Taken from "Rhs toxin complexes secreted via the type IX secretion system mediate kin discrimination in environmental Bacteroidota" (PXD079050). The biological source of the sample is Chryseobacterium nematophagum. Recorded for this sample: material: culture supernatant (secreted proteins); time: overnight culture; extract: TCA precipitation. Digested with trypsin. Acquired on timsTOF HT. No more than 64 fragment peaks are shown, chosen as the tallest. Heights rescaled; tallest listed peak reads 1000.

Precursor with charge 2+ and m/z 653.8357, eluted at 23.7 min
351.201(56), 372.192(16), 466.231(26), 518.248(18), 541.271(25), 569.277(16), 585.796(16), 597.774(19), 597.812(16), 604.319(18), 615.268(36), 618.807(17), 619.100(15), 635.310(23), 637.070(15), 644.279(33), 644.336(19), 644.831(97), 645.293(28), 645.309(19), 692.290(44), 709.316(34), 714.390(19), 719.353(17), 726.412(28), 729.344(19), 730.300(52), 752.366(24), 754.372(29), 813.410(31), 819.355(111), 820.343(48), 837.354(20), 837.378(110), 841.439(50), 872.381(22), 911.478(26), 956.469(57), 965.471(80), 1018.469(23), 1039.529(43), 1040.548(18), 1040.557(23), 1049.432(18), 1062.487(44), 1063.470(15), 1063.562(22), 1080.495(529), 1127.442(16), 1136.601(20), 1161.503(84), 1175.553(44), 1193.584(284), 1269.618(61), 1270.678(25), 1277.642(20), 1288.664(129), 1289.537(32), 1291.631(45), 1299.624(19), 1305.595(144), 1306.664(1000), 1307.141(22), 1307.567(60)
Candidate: ILN[Deamidated]KQQDDFGK - 0.99
Molecular formula: C57H91N15O20
Mass error: +0.3 ppm
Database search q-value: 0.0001
Taxon: Bos taurus
Precursor neutral mass: 1305.657 Da
Fragment matches:
ion	m/z
y(3)	351.201
y(4)	466.231
prec-H2O(2+)	644.831
y(6)-NH3	692.290
y(6)	709.316
b(6)	726.412
y(7)-H2O	819.355
y(7)-NH3	820.343
y(7)	837.378
b(7)	841.439
b(8)	956.469
y(8)	965.471
y(9)-H2O	1062.487
y(9)-NH3	1063.470
y(9)	1080.495
y(10)-H2O	1175.553
y(10)	1193.584
prec	1306.664